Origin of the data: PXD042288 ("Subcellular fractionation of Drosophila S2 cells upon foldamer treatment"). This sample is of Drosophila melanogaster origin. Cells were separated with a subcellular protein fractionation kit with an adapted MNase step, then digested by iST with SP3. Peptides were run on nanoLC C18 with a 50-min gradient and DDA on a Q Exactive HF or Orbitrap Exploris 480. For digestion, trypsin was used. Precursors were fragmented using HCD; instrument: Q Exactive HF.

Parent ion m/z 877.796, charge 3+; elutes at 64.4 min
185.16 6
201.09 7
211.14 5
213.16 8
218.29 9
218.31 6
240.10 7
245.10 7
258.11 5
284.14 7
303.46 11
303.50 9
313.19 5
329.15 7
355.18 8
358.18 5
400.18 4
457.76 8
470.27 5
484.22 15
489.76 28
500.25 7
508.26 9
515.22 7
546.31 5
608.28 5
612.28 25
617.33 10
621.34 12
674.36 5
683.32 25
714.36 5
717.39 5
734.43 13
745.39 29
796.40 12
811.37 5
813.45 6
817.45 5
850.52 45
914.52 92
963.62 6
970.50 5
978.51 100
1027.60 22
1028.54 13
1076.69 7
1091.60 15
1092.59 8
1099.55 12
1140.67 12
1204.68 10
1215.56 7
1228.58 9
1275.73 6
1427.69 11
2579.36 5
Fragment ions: 508.26 y4+ | 621.34 y5+ | 734.43 y6+ | 978.51 y8+ | 489.76 y8++ | 1091.60 y9+ | 546.31 y9++ | 1204.68 y10+ | 1275.73 y11+ | 213.16 b2+ | 470.27 b4+ | 617.33 b5+ | 674.36 b6+ | 745.39 b7+ | 1099.55 b10+ | 1228.58 b11+ | 1427.69 b13+ | 717.39 y6-NH3+ | 914.52 y8-CH4SO+ | 457.76 y8-CH4SO++ | 1027.60 y9-CH4SO+ | 970.50 y17-H2O++ | 185.16 a2+ | 201.09 internal-AE | 211.14 internal-IP | 240.10 internal-EQ-H2O | 245.10 internal-PM(+15.99) | 258.11 internal-EQ | 284.14 internal-PW | 329.15 internal-AEQ | 355.18 internal-APW | 358.18 internal-IPM(+15.99) | 400.18 internal-AEQA | 484.22 internal-PWAE | 515.22 internal-WAEQ | 612.28 internal-PWAEQ | 683.32 internal-PWAEQA
Interpretation: LVEQFGAPWAEQAIIPM(+15.99)ILVM(+15.99)SR - 99%
PTMs: oxidation on M17 and oxidation on M21; Elemental formula: C120H191N29O33S2; Bonds covered: 14 of 22; Species: Drosophila melanogaster; Precursor neutral mass: 2630.366 Da; Order not fixed by the main ion series: L1-V2, E3-Q4, P8-A10, P16-M17, V20-R23